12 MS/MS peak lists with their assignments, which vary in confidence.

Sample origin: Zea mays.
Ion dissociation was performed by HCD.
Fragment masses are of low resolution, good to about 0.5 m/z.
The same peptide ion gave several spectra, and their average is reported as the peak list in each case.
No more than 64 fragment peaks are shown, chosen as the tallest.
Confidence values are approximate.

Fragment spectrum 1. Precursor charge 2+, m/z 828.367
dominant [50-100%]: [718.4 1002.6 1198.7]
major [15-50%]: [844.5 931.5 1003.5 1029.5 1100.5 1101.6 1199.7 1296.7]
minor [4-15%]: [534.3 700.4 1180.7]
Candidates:
1. SSNAPVASGS[Phospho]PSNSVSK, fairly confident
Modified residues: phosphorylation on S10
Intensity explained: 85%
Backbone bonds with an ion: 5 of 16
Labelled peaks:
718.4  y7
1198.7  y13-98
1002.6  y11-98
931.5  y10-98
1100.5  y11
844.5  y9-98
1296.7  y13
1029.5  y10
1003.5  y11-98 13C
700.4  y7-18
534.3  y5

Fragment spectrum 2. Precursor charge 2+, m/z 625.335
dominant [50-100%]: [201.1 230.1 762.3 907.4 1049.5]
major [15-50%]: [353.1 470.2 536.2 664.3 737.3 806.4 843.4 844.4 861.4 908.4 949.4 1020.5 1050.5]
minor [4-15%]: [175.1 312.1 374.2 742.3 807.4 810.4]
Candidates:
1. SITSVVSDSVQK, fairly confident
Modified residues: none
Intensity explained: 39%
Backbone bonds with an ion: 4 of 11
Labelled peaks:
201.1  b2
762.3  y7
1049.5  y10
1050.5  y10 13C
861.4  y8
470.2  b5-18
374.2  y3

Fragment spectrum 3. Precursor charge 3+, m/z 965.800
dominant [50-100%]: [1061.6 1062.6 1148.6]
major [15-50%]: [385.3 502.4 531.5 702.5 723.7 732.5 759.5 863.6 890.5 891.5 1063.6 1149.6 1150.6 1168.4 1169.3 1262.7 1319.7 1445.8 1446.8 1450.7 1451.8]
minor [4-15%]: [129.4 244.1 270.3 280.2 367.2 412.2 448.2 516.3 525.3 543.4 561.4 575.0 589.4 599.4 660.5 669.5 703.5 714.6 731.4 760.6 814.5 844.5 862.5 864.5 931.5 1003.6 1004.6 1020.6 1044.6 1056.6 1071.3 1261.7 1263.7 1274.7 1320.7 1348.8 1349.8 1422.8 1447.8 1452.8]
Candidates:
1. SSSADLPPHQEIGMPSLSPTMTEGNIAK, confident
Modified residues: none
Intensity explained: 62%
Backbone bonds with an ion: 14 of 27
Labelled peaks:
1061.6  y10
1062.6  y10 13C
1148.6  y11
1450.7  b14
1445.8  y14
1451.8  b14 13C
1168.4  y22(2+)
723.7  y14(2+)
1446.8  y14 13C
732.5  y7
531.5  y10(2+)
863.6  y8
1319.7  b13
502.4  y5
1262.7  b12
1320.7  b13 13C
448.2  b5
1348.8  y13
1261.7  y12
561.4  b6
1003.6  b10-17
1263.7  b12 13C
1044.6  y10-17
543.4  b6-18
575.0  y11(2+)
1349.8  y13 13C
244.1  b3-18
1071.3  y20(2+)
660.5  b13(2+)
1020.6  b10
1004.6  b10-17 13C

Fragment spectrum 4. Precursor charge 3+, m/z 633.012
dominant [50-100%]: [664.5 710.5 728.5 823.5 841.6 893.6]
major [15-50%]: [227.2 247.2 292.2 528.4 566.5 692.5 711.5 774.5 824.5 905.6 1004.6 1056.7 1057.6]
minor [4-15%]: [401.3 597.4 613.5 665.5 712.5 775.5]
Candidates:
1. VHSGFLSLYTEPPKPPK, fairly confident
Modified residues: none
Intensity explained: 75%
Backbone bonds with an ion: 5 of 16
Labelled peaks:
710.5  b7-18
841.6  b8
823.5  b8-18
893.6  y8
728.5  b7
1056.7  y9
566.5  y5
528.4  b5
711.5  b7-18 13C
1004.6  b9
824.5  b8-18 13C
774.5  y7-18
1057.6  y9 13C
227.2  y2-17
613.5  a6

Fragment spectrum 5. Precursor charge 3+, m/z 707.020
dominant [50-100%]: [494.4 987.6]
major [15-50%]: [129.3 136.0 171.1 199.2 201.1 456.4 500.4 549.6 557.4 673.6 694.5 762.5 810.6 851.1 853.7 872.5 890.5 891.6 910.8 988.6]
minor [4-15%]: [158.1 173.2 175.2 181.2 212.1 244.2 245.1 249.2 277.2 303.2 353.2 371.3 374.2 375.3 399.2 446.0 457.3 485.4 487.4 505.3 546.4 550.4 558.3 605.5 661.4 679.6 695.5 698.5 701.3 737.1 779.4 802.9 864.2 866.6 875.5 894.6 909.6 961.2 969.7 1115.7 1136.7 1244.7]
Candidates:
1. TPTAEFDIEQPPVHTPSPR, confident
Modified residues: none
Intensity explained: 57%
Backbone bonds with an ion: 14 of 18
Labelled peaks:
987.6  y9
494.4  y9(2+)
890.5  y8
988.6  y9 13C
456.4  y4
557.4  y5
810.6  y14(2+)
199.2  b2
762.5  b7
694.5  y6
500.4  b5
910.8  y16(2+)
891.6  y8 13C
679.6  y12(2+)
1244.7  y11
175.2  y1
737.1  y13(2+)
701.3  precursor-18(3+)
969.7  y9-18
961.2  y17(2+)
181.2  b2-18
1115.7  y10
371.3  b4
695.5  y6 13C
457.3  y4 13C
875.5  b8
446.0  y8(2+)
558.3  y5 13C

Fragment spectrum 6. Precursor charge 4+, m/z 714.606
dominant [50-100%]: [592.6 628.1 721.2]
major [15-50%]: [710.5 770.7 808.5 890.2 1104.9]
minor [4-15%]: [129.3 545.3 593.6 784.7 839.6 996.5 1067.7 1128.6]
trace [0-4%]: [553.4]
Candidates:
1. TSVQTMSNHSDQVWAVAFRPPGGAGVR, fairly confident
Modified residues: none
Intensity explained: 88%
Backbone bonds with an ion: 7 of 26
Labelled peaks:
721.2  y14(2+)
628.1  y13(2+)
592.6  y12(2+)
710.5  y8
808.5  y23-17(3+) or y23-18(3+)
890.2  y25(3+)
1104.9  y21(2+)
770.7  y15(2+)
1067.7  y11-17
996.5  y10-17

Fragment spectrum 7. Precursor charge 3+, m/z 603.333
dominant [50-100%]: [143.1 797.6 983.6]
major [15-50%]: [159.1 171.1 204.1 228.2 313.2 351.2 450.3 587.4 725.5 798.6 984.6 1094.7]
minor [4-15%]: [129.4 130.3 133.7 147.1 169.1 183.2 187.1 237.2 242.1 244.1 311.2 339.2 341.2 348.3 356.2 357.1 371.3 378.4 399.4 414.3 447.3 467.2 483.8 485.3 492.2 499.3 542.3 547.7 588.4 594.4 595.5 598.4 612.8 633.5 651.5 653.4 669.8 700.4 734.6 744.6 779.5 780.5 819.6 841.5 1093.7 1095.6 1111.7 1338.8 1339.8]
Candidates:
1. VAGIEGGLQWPLHVFGK, confident
Modified residues: none
Intensity explained: 74%
Backbone bonds with an ion: 14 of 16
Labelled peaks:
797.6  y7
143.1  a2
983.6  y8
171.1  b2
228.2  b3
798.6  y7 13C
351.2  y3
587.4  y5
204.1  y2
984.6  y8 13C
313.2  a4
159.1  Imm-W
1094.7  y9-17
450.3  y4
725.5  y13-18(2+)
734.6  y13(2+)
447.3  y12(3+)
669.8  y12(2+)
819.6  y15(2+)
1111.7  y9
399.4  y7(2+)
700.4  y6
612.8  y10(2+)
1338.8  y12
147.1  y1
779.5  y7-18
499.3  a6
492.2  y8(2+)
588.4  y5 13C
371.3  y9(3+)
1339.8  y12 13C
341.2  b4
1095.6  y9-17 13C
187.1  y2-17

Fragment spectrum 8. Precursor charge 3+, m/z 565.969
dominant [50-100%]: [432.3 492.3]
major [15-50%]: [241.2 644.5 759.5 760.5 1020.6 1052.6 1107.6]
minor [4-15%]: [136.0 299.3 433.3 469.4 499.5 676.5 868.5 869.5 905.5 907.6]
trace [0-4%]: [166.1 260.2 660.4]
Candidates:
1. TRPHPSNFDVLSVAR, fairly confident
Modified residues: none
Intensity explained: 83%
Backbone bonds with an ion: 6 of 14
Labelled peaks:
492.3  b4
432.3  y4
759.5  y7
644.5  y6
1020.6  y9
1052.6  b9
241.2  b2-17
1107.6  y10
760.5  y7 13C
469.4  b8(2+)
433.3  y4 13C

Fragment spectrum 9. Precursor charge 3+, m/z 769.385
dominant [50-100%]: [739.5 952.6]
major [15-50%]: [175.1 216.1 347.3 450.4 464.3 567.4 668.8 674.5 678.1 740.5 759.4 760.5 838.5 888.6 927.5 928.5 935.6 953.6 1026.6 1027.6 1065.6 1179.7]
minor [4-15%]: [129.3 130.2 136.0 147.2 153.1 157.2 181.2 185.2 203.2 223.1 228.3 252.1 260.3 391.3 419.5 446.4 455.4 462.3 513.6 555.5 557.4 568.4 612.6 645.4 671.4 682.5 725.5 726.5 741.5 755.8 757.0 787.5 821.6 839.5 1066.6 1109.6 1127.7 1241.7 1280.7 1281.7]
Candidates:
1. TTSFAHNPAVTNLNVGDGYSIK, confident
Modified residues: none
Intensity explained: 70%
Backbone bonds with an ion: 16 of 21
Labelled peaks:
739.5  y7
952.6  y9
927.5  b9
759.4  b7
838.5  y8
567.4  y5
1026.6  b10
740.5  y7 13C
953.6  y9 13C
347.3  y3
1065.6  y10
175.1  a2
678.1  b13(2+)
464.3  b9(2+)
935.6  y18(2+)
760.5  b7 13C
1027.6  b10 13C
928.5  b9 13C
1179.7  y11
1280.7  y12
147.2  y1
839.5  y8 13C
185.2  b2-18
645.4  b6
555.5  b11-18(2+)
203.2  b2
136.0  Imm-Y
682.5  y6
1241.7  b12
130.2  y1-17
568.4  y5 13C
1066.6  y10 13C
1109.6  b11-18
1127.7  b11
260.3  y2
1281.7  y12 13C

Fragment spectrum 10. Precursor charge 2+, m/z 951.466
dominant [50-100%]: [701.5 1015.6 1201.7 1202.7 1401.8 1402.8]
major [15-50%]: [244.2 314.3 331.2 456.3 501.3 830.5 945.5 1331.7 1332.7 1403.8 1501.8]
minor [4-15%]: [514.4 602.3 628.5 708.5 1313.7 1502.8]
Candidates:
1. SGDAAVAEWANEALAGIEK, fairly confident
Modified residues: none
Intensity explained: 46%
Backbone bonds with an ion: 5 of 18
Labelled peaks:
1401.8  y13
1015.6  y10
1201.7  y11
701.5  y7 or b8
331.2  b4
501.3  b6
314.3  b4-17
830.5  y8
1313.7  y12-17

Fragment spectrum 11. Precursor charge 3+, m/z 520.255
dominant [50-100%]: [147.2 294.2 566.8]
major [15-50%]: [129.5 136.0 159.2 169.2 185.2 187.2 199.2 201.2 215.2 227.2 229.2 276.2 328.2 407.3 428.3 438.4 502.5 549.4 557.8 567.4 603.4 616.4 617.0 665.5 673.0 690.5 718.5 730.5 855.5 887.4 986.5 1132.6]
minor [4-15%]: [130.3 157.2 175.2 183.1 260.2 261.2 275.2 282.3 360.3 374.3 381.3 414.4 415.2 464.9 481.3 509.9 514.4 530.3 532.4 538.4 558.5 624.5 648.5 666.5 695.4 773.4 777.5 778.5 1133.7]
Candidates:
1. VDLVGGYHDAGDNVK, confident
Modified residues: none
Intensity explained: 40%
Backbone bonds with an ion: 12 of 14
Labelled peaks:
566.8  y11(2+)
147.2  y1
616.4  y12(2+)
718.5  y7
428.3  y8(2+)
215.2  b2
1132.6  y11
673.0  y13(2+)
187.2  a2
855.5  y8
603.4  y6
136.0  Imm-Y
730.5  y14(2+)
328.2  b3
360.3  y3
538.4  y10(2+)
1133.7  y11 13C
532.4  y5
648.5  b13-18(2+)
509.9  y9(2+)

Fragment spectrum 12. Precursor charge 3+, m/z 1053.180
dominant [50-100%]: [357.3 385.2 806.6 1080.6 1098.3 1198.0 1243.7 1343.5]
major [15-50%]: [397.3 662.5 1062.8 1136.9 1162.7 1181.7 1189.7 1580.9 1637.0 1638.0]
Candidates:
1. SNEAAGAYAQAC[Carbamidomethyl]IDVATELNHPVIDIWTK, tentative
Labelled peaks:
1098.3  y19(2+)
1198.0  y21(2+)
1343.5  y24(2+)
385.2  b4-17
1062.8  y18(2+)
1637.0  y14
662.5  y5
1638.0  y14 13C